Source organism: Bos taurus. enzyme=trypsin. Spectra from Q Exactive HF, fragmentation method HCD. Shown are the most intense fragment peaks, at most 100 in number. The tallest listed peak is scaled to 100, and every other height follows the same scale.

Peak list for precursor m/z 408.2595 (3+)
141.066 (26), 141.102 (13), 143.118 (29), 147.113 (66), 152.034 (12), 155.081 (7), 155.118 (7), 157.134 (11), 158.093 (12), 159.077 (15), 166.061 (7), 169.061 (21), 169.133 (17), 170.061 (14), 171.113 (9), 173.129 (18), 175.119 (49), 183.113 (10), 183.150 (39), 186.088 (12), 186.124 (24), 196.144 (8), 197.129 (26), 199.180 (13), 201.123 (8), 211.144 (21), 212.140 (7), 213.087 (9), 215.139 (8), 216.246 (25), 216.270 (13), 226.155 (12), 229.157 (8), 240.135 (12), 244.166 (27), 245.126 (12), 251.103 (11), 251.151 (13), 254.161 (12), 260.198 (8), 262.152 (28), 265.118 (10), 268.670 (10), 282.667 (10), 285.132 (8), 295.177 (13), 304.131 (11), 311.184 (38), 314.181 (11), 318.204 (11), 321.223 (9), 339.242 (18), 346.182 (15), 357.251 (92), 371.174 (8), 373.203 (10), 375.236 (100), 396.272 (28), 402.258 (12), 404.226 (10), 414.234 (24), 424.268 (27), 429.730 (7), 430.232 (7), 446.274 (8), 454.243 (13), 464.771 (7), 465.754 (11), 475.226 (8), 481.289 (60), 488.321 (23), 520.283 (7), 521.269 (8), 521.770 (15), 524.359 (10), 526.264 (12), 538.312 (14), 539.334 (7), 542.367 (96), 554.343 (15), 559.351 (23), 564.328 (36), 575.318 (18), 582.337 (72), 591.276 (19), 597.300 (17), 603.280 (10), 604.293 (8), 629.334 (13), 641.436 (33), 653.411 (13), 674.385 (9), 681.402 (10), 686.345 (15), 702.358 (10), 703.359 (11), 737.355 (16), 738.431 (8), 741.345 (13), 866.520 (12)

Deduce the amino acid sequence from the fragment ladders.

Precursor m/z 408.2595, charge 3+, neutral mass 1221.757 Da.

y-ion ladder, read starting at the C-terminus, from H2O plus a proton (19.018):
y1 147.113: +128.095 = K
y2 260.198: +113.085 = L/I
y3 357.251: +97.053 = P
y5 542.367: +185.116 = a mass that would fit G + K
y6 641.436: +99.069 = V
Last y -> MH+ (whole peptide): 581.33 = a gap (residues unknown)

b ladder as read from the N-terminus, with a proton (1.007) as the base:
b2 254.161: +253.154 = a mass that would fit P + R
b3 311.184: +57.023 = G
b4 424.268: +113.084 = L/I
b5 481.289: +57.021 = G
b6 582.337: +101.048 = T
b7 681.402: +99.065 = V
b8 738.431: +57.029 = G
b9 866.520: +128.089 = K
Remaining mass between the last b ion and MH+ - H2O: 338.23 = a gap (residues unknown)

So far the sequence reads [253.154]GLGTVGKPLK, with masses in place of the unread parts. Each L may be isoleucine.

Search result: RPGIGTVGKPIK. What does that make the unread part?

253.154 Da is RP, whose residues add up to 253.154.
Whole peptide: calculated 1221.756 Da, measured 1221.757.

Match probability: 99%
Interpreted peaks:
y5: 542.37
y3: 357.25
b6: 582.34
y1: 147.11
b5: 481.29
b3: 311.18
b6-H2O: 564.33
y6: 641.44
a4: 396.27
b4: 424.27
y3-H2O: 339.24
a6: 554.34
a7: 653.41
b2: 254.16
b9: 866.52
precursor-H2O+++: 402.26
b7: 681.40
b6-H2O++: 282.67
y6++: 321.22
y2: 260.20
b8: 738.43